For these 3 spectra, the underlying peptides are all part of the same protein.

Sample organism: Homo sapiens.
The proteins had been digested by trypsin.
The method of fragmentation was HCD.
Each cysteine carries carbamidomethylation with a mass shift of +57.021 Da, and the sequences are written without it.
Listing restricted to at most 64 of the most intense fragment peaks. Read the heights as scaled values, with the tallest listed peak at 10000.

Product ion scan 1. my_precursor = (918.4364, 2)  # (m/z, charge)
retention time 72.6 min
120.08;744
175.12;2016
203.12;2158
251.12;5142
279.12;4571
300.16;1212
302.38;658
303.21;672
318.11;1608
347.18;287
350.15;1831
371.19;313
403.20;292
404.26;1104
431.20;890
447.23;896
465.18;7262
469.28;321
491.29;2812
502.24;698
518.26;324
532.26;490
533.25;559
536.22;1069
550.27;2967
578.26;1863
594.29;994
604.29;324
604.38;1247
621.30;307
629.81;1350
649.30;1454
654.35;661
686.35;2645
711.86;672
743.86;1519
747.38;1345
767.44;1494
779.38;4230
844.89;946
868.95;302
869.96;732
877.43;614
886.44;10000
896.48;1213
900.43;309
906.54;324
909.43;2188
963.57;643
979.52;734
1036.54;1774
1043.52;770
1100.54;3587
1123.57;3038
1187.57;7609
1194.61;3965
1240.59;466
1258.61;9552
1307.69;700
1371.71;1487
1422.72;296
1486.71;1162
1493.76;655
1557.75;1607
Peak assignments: 175.12 = y(1) +R, 303.21 = y(2) +K, 404.26 = y(3) +T, 491.29 = y(4) +S, 604.38 = y(5) +L, 767.44 = y(6) +Y, 896.48 = y(7) +E, 1043.52 = y(8) +M(ox), 1100.54 = y(9) +G, 1187.57 = y(10) +S, 594.29 = y(10) 2+, 1258.61 = y(11) +A, 629.81 = y(11) 2+, 686.35 = y(12) 2+ +I, 1486.71 = y(13) +D, 743.86 = y(13) 2+, 1557.75 = y(14) +A, 779.38 = y(14) 2+, 844.89 = y(15) 2+ +M, 279.12 = b(2) +FM, 350.15 = b(3) +A, 465.18 = b(4) +D, 578.26 = b(5) +I, 649.30 = b(6) +A, 979.52 = y(8)-CH4SO, 1036.54 = y(9)-CH4SO, 1123.57 = y(10)-CH4SO, 1194.61 = y(11)-CH4SO, 1240.59 = y(11)-H2O, 621.30 = y(11)-NH3 2+, 1307.69 = y(12)-CH4SO, 654.35 = y(12)-CH4SO 2+, 1422.72 = y(13)-CH4SO, 711.86 = y(13)-CH4SO 2+, 1493.76 = y(14)-CH4SO, 747.38 = y(14)-CH4SO 2+, 251.12 = a(2), 550.27 = a(5), 886.44 = precursor-CH4SO 2+, 909.43 = precursor-H2O 2+, 300.16 = internal-ADI, 318.11 = internal-MAD, 371.19 = internal-ADIA, 431.20 = internal-MADI, 120.08 = imm. F
Assignment: FMADIASGM(ox)EYLSTKR
Confidence: 0.99

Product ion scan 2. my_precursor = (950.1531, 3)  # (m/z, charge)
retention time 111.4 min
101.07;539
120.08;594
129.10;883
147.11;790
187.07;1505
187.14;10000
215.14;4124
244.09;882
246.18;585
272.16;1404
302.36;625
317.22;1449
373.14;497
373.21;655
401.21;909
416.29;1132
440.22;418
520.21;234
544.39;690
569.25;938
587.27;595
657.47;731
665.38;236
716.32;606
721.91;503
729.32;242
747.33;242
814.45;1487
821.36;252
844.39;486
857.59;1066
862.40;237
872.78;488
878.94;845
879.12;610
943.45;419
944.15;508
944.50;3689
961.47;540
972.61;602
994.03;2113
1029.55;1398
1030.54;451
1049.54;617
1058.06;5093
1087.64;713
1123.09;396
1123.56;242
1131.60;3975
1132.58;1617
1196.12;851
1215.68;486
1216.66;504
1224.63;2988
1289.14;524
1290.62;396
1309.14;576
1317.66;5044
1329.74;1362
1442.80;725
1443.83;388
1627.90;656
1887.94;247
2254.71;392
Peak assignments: 147.11 = y(1) +K, 246.18 = y(2) +V, 317.22 = y(3) +A, 416.29 = y(4) +V, 544.39 = y(5) +K, 657.47 = y(6) +L, 857.59 = y(8) +SI, 972.61 = y(9) +D, 1087.64 = y(10) +D, 1215.68 = y(11) +Q, 1329.74 = y(12) +N, 665.38 = y(12) 2+, 1442.80 = y(13) +L, 721.91 = y(13) 2+, 1627.90 = y(15) +GQ, 814.45 = y(15) 2+, 944.50 = y(17) 2+ +ME, 994.03 = y(18) 2+ +V, 1029.55 = y(19) 2+ +A, 1058.06 = y(20) 2+ +G, 1131.60 = y(21) 2+ +F, 1196.12 = y(22) 2+ +E, 1224.63 = y(23) 2+ +G, 1289.14 = y(24) 2+ +E, 1317.66 = y(25) 2+ +G, 215.14 = b(2) +TL, 272.16 = b(3) +G, 401.21 = b(4) +E, 587.27 = b(6) +GE, 862.40 = b(9) +FGA, 961.47 = b(10) +V, 129.10 = y(1)-H2O, 1049.54 = y(20)-NH3 2+, 1123.09 = y(21)-NH3 2+, 1309.14 = y(25)-NH3 2+, 440.22 = b(5)-H2O, 569.25 = b(6)-H2O, 716.32 = b(7)-H2O, 844.39 = b(9)-H2O, 943.45 = b(10)-H2O, 187.14 = a(2), 373.21 = a(4), 944.15 = precursor-H2O 3+, 187.07 = internal-GE, 244.09 = internal-QD, 373.14 = internal-GEGE, 101.07 = imm. Q, 120.08 = imm. F
Assignment: TLGEGEFGAVMEGQLNQDDSILKVAVK
Confidence: 0.99

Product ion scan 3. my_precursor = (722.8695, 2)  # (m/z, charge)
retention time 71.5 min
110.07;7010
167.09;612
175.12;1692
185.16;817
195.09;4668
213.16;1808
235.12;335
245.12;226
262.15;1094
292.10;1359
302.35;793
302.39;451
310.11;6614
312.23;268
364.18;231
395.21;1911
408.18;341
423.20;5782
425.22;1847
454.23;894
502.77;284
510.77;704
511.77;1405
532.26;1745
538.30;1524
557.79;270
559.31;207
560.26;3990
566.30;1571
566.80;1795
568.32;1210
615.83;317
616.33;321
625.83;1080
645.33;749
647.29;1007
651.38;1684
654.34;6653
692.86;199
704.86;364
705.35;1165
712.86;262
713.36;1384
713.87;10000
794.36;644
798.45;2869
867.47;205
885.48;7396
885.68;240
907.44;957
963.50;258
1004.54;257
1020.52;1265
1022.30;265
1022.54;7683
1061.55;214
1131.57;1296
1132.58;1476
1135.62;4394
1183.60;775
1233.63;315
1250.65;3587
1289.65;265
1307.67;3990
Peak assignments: 175.12 = y(1) +R, 262.15 = y(2) +S, 425.22 = y(3) +Y, 538.30 = y(4) +L, 651.38 = y(5) +L, 798.45 = y(6) +F, 885.48 = y(7) +S, 1022.54 = y(8) +H, 511.77 = y(8) 2+, 1135.62 = y(9) +L, 568.32 = y(9) 2+, 1250.65 = y(10) +D, 625.83 = y(10) 2+, 1307.67 = y(11) +G, 654.34 = y(11) 2+, 195.09 = b(2) +HG, 310.11 = b(3) +D, 423.20 = b(4) +L, 560.26 = b(5) +H, 647.29 = b(6) +S, 794.36 = b(7) +F, 907.44 = b(8) +L, 454.23 = b(8) 2+, 1020.52 = b(9) +L, 510.77 = b(9) 2+, 1183.60 = b(10) +Y, 245.12 = y(2)-NH3, 408.18 = y(3)-NH3, 867.47 = y(7)-H2O, 1004.54 = y(8)-H2O, 502.77 = y(8)-H2O 2+, 559.31 = y(9)-H2O 2+, 1233.63 = y(10)-NH3, 645.33 = y(11)-H2O 2+, 292.10 = b(3)-H2O, 167.09 = a(2), 395.21 = a(4), 532.26 = a(5), 713.87 = precursor-H2O 2+, 110.07 = imm. H
Assignment: HGDLHSFLLYSR
Confidence: 0.99

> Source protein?
Tyrosine-protein kinase receptor UFO (AXL, P30530).

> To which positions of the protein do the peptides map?
TLGEGEFGAVMEGQLNQDDSILKVAVK (541-567), HGDLHSFLLYSR (625-636), FMADIASGMEYLSTKR (652-667).

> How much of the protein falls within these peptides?
covered=55; length=894 residues; coverage=6%